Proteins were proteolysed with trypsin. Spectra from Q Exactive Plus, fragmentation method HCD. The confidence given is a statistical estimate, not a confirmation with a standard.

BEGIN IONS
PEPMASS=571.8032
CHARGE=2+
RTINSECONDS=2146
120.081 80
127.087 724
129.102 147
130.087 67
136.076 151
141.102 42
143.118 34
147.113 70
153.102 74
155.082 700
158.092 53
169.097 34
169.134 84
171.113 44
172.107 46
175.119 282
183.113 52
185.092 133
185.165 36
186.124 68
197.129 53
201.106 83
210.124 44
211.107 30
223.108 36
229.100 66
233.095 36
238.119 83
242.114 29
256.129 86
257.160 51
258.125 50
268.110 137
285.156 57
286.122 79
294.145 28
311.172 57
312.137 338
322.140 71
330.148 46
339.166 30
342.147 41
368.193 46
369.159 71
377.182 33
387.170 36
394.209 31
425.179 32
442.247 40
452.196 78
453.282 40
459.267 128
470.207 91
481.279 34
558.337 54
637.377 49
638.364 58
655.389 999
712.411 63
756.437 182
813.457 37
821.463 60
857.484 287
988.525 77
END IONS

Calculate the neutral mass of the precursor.
Neutral mass = 2 × (m/z − 1.00728) = 1141.592 Da.

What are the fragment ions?
y1 +R at 175.119; y5 at 459.267; y6 +V at 558.337; y7 +P at 655.389; y8 +T at 756.437; y9 +T at 857.484; y10 +M at 988.525; b2 +GP at 155.082; b3 +M at 286.122; b4 +T at 387.170; y1-17 at 158.092; y7-17 at 638.364; b3-18 at 268.110; b4-18 at 369.159; b5-18 at 470.207; a2 at 127.087; a3 at 258.125; internal GI-28 at 143.118; internal PV-28 at 169.134; internal GI at 171.113; internal PV at 197.129; internal PM-28 at 201.106; internal PM at 229.100; internal MT at 233.095; internal GGGI at 285.156; internal PVGG at 311.172; internal PMT-18 at 312.137; internal PMT at 330.148; internal PVGGG at 368.193; internal PVGGGI at 481.279

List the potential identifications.
GPMTTPVGGGIR [very strong]